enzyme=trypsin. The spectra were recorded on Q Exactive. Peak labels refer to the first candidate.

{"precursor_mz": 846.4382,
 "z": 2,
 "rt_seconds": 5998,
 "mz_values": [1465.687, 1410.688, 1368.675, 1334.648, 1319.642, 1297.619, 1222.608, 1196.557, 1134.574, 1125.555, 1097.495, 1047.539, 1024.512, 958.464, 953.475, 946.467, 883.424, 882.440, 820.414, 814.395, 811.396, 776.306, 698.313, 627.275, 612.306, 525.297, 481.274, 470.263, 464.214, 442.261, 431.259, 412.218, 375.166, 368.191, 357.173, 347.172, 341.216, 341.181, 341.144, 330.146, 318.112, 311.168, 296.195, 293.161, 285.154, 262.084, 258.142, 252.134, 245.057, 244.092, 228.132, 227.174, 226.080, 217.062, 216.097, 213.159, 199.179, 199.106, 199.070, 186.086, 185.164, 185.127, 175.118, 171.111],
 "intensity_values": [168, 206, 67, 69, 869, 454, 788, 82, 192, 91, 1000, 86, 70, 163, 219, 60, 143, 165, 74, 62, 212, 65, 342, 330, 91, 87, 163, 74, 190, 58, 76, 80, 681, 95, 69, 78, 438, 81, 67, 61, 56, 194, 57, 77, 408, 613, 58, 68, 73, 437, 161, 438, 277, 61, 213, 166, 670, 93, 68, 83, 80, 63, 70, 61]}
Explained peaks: nothing assigned
Match: no confident match